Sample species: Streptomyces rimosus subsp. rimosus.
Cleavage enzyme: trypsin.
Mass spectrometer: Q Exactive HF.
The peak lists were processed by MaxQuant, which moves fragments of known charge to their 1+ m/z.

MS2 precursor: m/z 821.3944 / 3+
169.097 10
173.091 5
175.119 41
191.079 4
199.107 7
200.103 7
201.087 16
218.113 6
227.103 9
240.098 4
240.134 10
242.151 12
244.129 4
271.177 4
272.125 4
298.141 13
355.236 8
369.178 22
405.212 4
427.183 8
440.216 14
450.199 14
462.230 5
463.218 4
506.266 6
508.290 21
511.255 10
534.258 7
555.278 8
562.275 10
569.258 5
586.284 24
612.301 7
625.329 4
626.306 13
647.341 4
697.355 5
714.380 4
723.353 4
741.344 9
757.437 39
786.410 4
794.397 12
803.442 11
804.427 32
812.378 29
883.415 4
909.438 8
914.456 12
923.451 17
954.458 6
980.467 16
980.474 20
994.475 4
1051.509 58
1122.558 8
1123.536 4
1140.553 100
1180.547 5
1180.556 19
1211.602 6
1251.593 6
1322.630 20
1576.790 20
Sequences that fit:
1) AEDKPAEAPAAEAAPEAEKPAAEQA 0.99
Mass error: +0.2 ppm
Explained intensity: 60%
Taxon: Streptomyces rimosus
Neutral mass: 2461.161 Da
Ions assigned:
* 169.10 = internal PA
* 173.09 = a2
* 199.11 = internal PE-CO
* 200.10 = y2-H2O
* 201.09 = b2
* 218.11 = y2
* 227.10 = internal PE
* 240.13 = internal APA
* 244.13 = internal DK
* 272.13 = internal AEA
* 298.14 = b6-NH3++
* 369.18 = internal PAEA
* 427.18 = b4-NH3
* 440.22 = internal PAAEA
* 511.26 = internal PAAEAA
* 555.28 = internal PEAEK
* 562.28 = y11-NH3++
* 569.26 = y6-NH3
* 586.28 = y6
* 612.30 = b6
* 626.31 = b13++
* 697.36 = y7-NH3
* 714.38 = y7
* 741.34 = b7
* 812.38 = b8
* 909.44 = b9
* 914.46 = y9
* 980.47 = b10
* 1051.51 = b11
* 1122.56 = y11-H2O
* 1123.54 = y11-NH3
* 1140.55 = y11
* 1180.55 = b12
* 1211.60 = y12
* 1251.59 = b13
* 1322.63 = b14